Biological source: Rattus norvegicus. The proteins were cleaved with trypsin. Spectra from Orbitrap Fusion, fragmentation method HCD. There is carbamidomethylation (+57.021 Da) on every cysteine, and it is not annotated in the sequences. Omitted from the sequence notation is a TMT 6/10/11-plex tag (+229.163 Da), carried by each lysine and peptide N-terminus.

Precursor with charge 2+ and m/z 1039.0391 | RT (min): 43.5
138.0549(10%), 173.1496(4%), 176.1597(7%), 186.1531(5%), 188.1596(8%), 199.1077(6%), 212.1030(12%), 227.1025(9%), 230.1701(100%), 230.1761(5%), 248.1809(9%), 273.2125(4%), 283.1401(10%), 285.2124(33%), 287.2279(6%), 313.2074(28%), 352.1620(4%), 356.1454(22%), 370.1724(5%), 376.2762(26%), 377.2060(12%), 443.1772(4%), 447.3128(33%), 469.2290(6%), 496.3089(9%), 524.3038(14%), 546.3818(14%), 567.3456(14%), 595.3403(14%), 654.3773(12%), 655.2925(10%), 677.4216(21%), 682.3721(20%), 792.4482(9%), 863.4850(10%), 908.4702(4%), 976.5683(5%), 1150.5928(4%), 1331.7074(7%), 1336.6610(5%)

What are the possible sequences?
#1 M[Oxidation]PNASPEELADMVAK (99%)

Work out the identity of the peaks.
230.17  intact tag
283.14  internal PNA
356.15  internal PEE
370.17  internal PNAS
376.28  y1
377.21  b1
443.18  internal SPEE
447.31  y2
469.23  internal PEEL
524.30  b3-CH4SO
546.38  y3
595.34  b4-CH4SO
655.29  internal PEELAD
677.42  y4
682.37  b5-CH4SO
792.45  y5
863.49  y6
908.47  b7-CH4SO
976.57  y7
1150.59  b9-CH4SO
1331.71  y10
1336.66  b11-CH4SO

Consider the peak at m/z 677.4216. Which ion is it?
The peak at m/z 677.4216 is assigned to y4, which represents the last 4 residues (MVAK), charge 1+.

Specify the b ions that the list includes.
b1.

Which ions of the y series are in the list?
y1, y2, y3, y4, y5, y6, y7 and y10.